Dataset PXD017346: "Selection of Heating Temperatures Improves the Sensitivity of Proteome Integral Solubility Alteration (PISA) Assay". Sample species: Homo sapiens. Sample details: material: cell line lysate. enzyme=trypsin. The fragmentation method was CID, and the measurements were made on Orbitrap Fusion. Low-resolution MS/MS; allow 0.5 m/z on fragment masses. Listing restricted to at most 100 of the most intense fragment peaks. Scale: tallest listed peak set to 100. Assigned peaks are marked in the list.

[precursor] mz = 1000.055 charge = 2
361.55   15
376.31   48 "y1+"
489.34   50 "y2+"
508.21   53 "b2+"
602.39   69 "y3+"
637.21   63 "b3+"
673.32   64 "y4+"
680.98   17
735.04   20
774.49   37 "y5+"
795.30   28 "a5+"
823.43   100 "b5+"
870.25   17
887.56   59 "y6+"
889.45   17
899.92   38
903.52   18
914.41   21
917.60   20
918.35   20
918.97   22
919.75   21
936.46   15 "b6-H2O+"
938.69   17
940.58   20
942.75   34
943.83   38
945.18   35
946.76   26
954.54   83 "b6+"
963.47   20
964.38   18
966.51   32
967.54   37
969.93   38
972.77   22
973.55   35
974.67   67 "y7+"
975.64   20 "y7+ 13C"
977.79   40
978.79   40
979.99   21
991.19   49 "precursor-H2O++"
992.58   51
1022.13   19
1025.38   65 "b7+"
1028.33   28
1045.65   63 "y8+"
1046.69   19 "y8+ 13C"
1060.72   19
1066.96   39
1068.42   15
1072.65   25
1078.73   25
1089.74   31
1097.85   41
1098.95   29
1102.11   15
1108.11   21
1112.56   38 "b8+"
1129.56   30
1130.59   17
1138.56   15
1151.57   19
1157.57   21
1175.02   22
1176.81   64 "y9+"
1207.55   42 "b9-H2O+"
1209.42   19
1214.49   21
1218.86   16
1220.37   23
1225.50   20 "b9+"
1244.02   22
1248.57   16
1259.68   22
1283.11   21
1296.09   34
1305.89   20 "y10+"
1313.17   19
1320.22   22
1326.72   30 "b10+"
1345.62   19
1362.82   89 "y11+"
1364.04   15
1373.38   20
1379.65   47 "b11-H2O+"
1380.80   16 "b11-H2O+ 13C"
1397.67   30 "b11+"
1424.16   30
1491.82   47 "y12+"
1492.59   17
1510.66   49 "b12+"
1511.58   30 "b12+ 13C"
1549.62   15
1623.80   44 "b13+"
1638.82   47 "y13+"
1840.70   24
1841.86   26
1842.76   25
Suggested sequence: [+229.1629]-MFEGEMASLTAILK[+229.1629]
Confidence: 0.99
Mods: a TMT 6/10/11-plex tag on the N-terminus and a TMT 6/10/11-plex tag on K14; Chemical formula: C84[13C]8H153N17[15N]2O25S2; Monoisotopic mass: 1998.0936 Da; Bonds covered: 13 of 13; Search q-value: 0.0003; Protein match: Ketosamine-3-kinase (FN3KRP, Q9HA64); Position in protein: 51-64; Organism: Homo sapiens